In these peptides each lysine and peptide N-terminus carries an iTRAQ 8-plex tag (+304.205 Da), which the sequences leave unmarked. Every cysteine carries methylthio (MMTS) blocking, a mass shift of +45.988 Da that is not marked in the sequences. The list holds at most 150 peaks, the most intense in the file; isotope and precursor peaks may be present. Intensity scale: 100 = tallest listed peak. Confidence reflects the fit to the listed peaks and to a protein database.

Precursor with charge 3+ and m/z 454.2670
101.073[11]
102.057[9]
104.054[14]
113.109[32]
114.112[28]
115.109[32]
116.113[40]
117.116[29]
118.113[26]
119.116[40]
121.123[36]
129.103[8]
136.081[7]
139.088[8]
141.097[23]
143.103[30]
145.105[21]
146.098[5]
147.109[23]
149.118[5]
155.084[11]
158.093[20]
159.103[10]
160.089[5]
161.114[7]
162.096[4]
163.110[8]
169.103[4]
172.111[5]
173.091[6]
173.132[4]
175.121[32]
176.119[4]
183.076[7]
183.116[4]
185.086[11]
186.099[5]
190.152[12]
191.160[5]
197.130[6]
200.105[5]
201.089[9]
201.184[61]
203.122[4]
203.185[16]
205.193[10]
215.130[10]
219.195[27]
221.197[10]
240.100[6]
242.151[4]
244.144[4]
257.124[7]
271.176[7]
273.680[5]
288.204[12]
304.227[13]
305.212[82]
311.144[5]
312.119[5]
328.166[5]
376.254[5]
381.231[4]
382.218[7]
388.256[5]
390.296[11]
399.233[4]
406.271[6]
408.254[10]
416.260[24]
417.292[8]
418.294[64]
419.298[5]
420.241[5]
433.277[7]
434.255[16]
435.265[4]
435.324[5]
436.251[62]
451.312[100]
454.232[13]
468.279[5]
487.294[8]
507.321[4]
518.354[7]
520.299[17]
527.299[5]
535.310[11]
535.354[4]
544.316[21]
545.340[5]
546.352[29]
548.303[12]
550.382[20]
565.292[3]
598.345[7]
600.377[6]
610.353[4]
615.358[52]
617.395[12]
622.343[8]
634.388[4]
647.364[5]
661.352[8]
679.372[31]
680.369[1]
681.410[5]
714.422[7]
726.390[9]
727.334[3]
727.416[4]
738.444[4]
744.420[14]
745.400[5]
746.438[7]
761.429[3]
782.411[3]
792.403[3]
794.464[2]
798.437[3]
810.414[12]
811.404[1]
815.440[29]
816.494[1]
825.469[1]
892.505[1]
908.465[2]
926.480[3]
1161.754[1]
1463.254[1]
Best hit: LQAEAQQLR
Estimated confidence: 99%
Theoretical neutral mass: 1359.7777 Da; Bond coverage: 8 of 8; Taxon: Homo sapiens; Neutral mass: 1359.779 Da
What each peak is:
175.121: y1
288.204: y2
416.260: y3
544.316: y4
615.358: y5
815.440: y7
418.294: b1
546.352: b2
617.395: b3
746.438: b4
158.093: y1-NH3
271.176: y2-NH3
399.233: y3-NH3
527.299: y4-NH3
726.390: y6-H2O
926.480: y8-NH3
600.377: b3-NH3
390.296: a1
518.354: a2
101.073: immonium Q
305.212: whole tag
113.109: tag reporter
114.112: tag reporter
115.109: tag reporter
116.113: tag reporter
117.116: tag reporter
118.113: tag reporter
119.116: tag reporter
419.298: b1 isotope

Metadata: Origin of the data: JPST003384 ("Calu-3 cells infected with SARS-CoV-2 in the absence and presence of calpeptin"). The sample was sourced from Homo sapiens. Sample details: strain: Calu-3; material: cells. The digesting enzyme was trypsin. Acquisition was done on TripleTOF 5600.